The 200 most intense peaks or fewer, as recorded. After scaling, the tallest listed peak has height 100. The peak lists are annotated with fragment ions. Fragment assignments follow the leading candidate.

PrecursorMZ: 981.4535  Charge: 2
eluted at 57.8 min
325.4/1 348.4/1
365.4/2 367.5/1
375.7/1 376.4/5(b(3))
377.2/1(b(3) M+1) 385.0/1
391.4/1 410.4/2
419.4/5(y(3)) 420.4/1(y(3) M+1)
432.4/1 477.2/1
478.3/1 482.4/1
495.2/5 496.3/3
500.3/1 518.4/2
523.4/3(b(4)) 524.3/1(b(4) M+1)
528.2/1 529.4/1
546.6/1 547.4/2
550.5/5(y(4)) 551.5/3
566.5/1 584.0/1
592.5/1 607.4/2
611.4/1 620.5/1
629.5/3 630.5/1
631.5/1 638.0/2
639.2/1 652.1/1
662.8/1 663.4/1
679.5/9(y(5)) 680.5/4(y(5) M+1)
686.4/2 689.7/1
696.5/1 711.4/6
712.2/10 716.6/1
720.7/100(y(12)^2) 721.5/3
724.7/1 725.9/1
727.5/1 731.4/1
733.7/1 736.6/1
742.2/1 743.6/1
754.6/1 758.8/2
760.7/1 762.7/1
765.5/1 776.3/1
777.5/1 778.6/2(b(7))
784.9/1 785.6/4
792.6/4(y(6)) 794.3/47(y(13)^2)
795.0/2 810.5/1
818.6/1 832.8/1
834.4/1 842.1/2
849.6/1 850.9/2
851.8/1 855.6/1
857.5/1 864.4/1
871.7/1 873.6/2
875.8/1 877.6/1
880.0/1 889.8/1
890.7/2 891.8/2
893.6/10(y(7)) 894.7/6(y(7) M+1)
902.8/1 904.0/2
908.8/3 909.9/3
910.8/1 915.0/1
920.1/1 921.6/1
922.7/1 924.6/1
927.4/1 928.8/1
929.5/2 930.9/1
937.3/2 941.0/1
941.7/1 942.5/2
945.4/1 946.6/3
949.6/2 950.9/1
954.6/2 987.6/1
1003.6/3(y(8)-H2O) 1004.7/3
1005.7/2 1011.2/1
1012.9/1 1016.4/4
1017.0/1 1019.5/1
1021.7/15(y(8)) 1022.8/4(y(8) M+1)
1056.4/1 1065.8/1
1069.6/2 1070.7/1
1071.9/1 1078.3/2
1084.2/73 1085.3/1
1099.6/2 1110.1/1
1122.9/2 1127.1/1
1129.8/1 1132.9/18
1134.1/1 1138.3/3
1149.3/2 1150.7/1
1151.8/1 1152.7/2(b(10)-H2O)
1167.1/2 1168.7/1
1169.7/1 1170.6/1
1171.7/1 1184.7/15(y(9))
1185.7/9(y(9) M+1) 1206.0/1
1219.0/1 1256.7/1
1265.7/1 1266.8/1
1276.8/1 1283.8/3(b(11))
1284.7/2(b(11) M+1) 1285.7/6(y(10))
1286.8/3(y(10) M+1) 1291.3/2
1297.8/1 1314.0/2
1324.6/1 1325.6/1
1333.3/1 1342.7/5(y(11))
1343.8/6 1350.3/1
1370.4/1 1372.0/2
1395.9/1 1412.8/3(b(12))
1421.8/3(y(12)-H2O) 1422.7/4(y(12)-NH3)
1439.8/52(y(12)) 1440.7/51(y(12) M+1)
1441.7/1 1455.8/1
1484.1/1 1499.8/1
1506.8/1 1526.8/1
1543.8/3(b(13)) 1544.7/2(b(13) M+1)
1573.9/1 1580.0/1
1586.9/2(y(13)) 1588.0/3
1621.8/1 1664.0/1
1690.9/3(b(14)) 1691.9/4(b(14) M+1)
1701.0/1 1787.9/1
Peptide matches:
1) FDIFPGTYQTLEMFPR (99%)
Modified residues: none
Formula: C93H132N20O25S
Error: -23.9 ppm
Intensity explained: 55%
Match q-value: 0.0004
Observed mass: 1960.892 Da
Stretches of unproven order: F1-I3, P15-R16

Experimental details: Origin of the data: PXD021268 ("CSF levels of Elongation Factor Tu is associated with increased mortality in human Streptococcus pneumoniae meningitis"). The specimen is from Homo sapiens. Sample details: material: cerebrospinal fluid; clinical group: pneumococcal meningitis; time: hospital admission, before antibiotics. Proteolysis: trypsin. Instrument used: LTQ Orbitrap. Fragmentation used: CID. Expect fragment mass errors of up to 0.5 m/z.